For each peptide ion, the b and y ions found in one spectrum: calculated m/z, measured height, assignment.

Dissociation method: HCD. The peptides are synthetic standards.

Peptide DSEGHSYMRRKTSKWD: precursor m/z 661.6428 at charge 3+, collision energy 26
134.045 [48] <y1>
203.066 [151] <b2>
320.124 [348] <y2>
526.189 [42] <b5>
610.267 [40] <b10^2>
685.854 [50] <y10^2>
729.370 [256] <y11^2>
764.394 [73] <y6>
797.899 [146] <y12^2>
826.410 [467] <y13^2>
832.402 [999] <b14^2>
890.931 [351] <y14^2>
925.442 [60] <b15^2>

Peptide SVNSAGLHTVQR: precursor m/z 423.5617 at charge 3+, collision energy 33
175.119 [334] <y1>
187.108 [421] <b2>
301.151 [39] <b3>
303.178 [150] <y2>
320.680 [515] <y5^2>
377.222 [84] <y6^2>
402.246 [220] <y3>
405.733 [280] <y7^2>
441.251 [348] <y8^2>
484.767 [372] <y9^2>
503.294 [881] <y4>
541.789 [307] <y10^2>
640.353 [999] <y5>
753.437 [132] <y6>
810.458 [657] <y7>
881.495 [302] <y8>
968.527 [62] <y9>

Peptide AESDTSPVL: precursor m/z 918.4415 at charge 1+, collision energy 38
201.087 [756] <b2>
231.170 [440] <y2>
288.119 [276] <b3>
328.223 [999] <y3>
403.146 [125] <b4>
415.255 [119] <y4>
504.194 [75] <b5>

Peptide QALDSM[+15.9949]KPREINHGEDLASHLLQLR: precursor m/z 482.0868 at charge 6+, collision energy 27
175.119 [123] <y1>
200.103 [30] <b2>
265.176 [27] <y4^2>
288.203 [158] <y2>
321.719 [121] <y5^2>
390.248 [154] <y6^2>
416.262 [444] <y3>
428.214 [109] <b4>
433.764 [169] <y7^2>
469.283 [311] <y8^2>
496.935 [31] <y13^3>
529.346 [999] <y4>
583.338 [375] <y10^2>
642.430 [420] <y5>
647.859 [106] <y11^2>
676.370 [282] <y12^2>
779.489 [57] <y6>
866.521 [52] <y7>

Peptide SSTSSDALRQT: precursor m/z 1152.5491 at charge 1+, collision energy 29
248.124 [22] <y2>
404.225 [51] <y3>
517.309 [46] <y4>
565.210 [27] <b6>
588.346 [999] <y5>
636.247 [53] <b7>
703.373 [27] <y6>
749.331 [55] <b8>
790.405 [22] <y7>
877.437 [46] <y8>
905.432 [253] <b9>
978.485 [23] <y9>
1033.491 [225] <b10>

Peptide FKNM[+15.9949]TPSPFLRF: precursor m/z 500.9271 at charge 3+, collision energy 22
166.086 [26] <y1>
218.139 [2] <y3^2>
269.128 [10] <b4^2>
276.171 [41] <b2>
319.652 [160] <b5^2>
322.187 [23] <y2>
340.200 [999] <y5^2>
368.178 [81] <b6^2>
383.716 [11] <y6^2>
411.694 [366] <b7^2>
432.242 [247] <y7^2>
435.271 [99] <y3>
460.221 [23] <b8^2>
482.766 [34] <y8^2>
533.755 [9] <b9^2>
537.249 [33] <b4>
556.284 [5] <y9^2>
582.340 [160] <y4>
613.305 [19] <y10^2>
638.297 [145] <b5>
668.348 [30] <b11^2>
677.353 [40] <y11^2>
679.393 [968] <y5>
735.349 [5] <b6>
766.425 [116] <y6>
822.381 [193] <b7>
863.477 [169] <y7>
964.525 [4] <y8>

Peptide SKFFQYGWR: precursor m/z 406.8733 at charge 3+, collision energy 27
175.119 [188] <y1>
181.103 [15] <y2^2>
209.614 [35] <y3^2>
216.134 [139] <b2>
291.145 [38] <y4^2>
319.668 [27] <b5^2>
361.198 [179] <y2>
363.203 [158] <b3>
418.220 [999] <y3>
510.271 [128] <b4>
581.283 [727] <y4>
638.330 [72] <b5>
709.342 [39] <y5>

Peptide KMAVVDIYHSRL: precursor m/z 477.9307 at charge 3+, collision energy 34
132.102 [153] <y1>
256.651 [424] <y4^2>
260.143 [63] <b2>
288.203 [49] <y2>
331.180 [41] <b3>
338.182 [261] <y5^2>
375.235 [529] <y3>
394.724 [190] <y6^2>
430.248 [122] <b4>
452.238 [199] <y7^2>
501.772 [342] <y8^2>
512.294 [999] <y4>
529.317 [58] <b5>
551.306 [137] <y9^2>
586.825 [192] <y10^2>
644.344 [241] <b6>
652.345 [113] <y11^2>
675.357 [707] <y5>
757.428 [77] <b7>
788.441 [246] <y6>
903.468 [485] <y7>
920.491 [12] <b8>
1002.537 [317] <y8>
1101.605 [57] <y9>
1172.642 [37] <y10>

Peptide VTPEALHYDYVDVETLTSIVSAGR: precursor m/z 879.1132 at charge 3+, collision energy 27
175.119 [32] <y1>
201.123 [151] <b2>
232.140 [85] <y2>
298.176 [20] <b3>
303.178 [147] <y3>
390.210 [346] <y4>
395.725 [8] <y8^2>
489.278 [543] <y5>
498.256 [6] <b5>
502.790 [8] <y10^2>
595.280 [42] <b10^2>
602.362 [265] <y6>
611.340 [15] <b6>
644.814 [23] <b11^2>
689.394 [567] <y7>
702.328 [355] <b12^2>
748.399 [31] <b7>
751.862 [134] <b13^2>
790.442 [999] <y8>
816.383 [123] <b14^2>
866.907 [114] <b15^2>
903.526 [240] <y9>
911.462 [29] <b8>
923.449 [39] <b16^2>
973.973 [58] <b17^2>
1004.573 [261] <y10>
1013.000 [7] <y18^2>
1026.489 [39] <b9>
1069.542 [7] <y19^2>
1074.031 [7] <b19^2>
1133.616 [187] <y11>
1189.552 [91] <b10>
1218.108 [74] <y22^2>
1232.684 [23] <y12>
1288.621 [135] <b11>
1347.711 [48] <y13>
1403.648 [194] <b12>
1446.780 [6] <y14>
1502.716 [66] <b13>
1631.759 [42] <b14>
1732.807 [17] <b15>
1845.891 [7] <b16>

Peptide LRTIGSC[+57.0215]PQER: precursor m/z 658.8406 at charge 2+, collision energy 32
175.119 [999] <y1>
270.192 [293] <b2>
304.162 [63] <y2>
371.240 [105] <b3>
417.182 [134] <y7^2>
484.324 [74] <b4>
507.263 [56] <b9^2>
524.248 [21] <y9^2>
529.273 [294] <y4>
541.346 [45] <b5>
571.785 [44] <b10^2>
602.299 [137] <y10^2>
689.304 [112] <y5>
776.336 [173] <y6>
788.408 [500] <b7>
833.357 [667] <y7>
946.441 [242] <y8>
1013.520 [129] <b9>
1047.489 [678] <y9>
1142.562 [380] <b10>

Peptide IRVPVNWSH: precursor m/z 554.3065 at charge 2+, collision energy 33
156.077 [999] <y1>
243.109 [275] <y2>
270.192 [61] <b2>
340.216 [17] <b6^2>
369.261 [46] <b3>
429.188 [49] <y3>
497.764 [11] <y8^2>
543.231 [24] <y4>
565.382 [63] <b5>
642.299 [13] <y5>
679.425 [324] <b6>
739.352 [52] <y6>
865.504 [139] <b7>
952.536 [289] <b8>